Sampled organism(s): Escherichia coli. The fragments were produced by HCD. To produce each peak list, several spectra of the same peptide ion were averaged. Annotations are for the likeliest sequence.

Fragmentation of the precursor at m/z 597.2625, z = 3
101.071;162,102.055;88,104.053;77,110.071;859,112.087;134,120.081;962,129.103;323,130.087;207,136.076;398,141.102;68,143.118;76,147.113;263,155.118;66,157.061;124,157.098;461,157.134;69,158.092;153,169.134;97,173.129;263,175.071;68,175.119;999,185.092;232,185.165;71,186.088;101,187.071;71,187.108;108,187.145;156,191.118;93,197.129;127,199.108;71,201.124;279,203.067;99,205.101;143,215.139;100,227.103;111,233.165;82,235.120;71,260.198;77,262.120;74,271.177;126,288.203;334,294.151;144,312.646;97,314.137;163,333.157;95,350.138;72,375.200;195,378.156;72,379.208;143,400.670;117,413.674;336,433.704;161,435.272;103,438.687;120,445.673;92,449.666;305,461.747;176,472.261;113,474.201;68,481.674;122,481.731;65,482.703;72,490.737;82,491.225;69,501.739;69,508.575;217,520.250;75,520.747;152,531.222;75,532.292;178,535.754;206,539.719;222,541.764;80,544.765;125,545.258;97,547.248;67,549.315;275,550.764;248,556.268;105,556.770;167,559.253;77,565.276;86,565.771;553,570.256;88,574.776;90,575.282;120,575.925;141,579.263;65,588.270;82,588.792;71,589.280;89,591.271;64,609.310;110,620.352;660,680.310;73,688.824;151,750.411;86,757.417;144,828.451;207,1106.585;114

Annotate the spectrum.
- 175.119: y(1) +R
- 288.203: y(2) +L
- 435.272: y(3) +F
- 549.315: y(4) +N
- 620.352: y(5) +A
- 757.417: y(6) +H
- 379.208: y(6)++
- 828.451: y(7) +A
- 158.092: y(1)-NH3
- 271.177: y(2)-NH3
- 532.292: y(4)-NH3
- 575.925: precursor-CH4SO+++
- 333.157: internal ANF
- 375.200: internal NFL
- 101.071: imm(Q)
- 104.053: imm(M)
- 110.071: imm(H)
- 112.087: imm(R-NH3)
- 120.081: imm(F)

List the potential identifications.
{"SDFAQM(+15.99)LDAHANFLR with a potassium ion in place of a proton (+37.956 Da); the site is not settled": "secure, 99%"}

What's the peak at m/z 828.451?
m/z: 828.451 | Ion: y(7) | Description: the last 7 residues (AHANFLR), charge 1+

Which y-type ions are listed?
y1, y2, y3, y4, y5, y6 and y7.

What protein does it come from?
Peptidoglycan-associated lipoprotein (pal, P0A912), residues 82 to 96.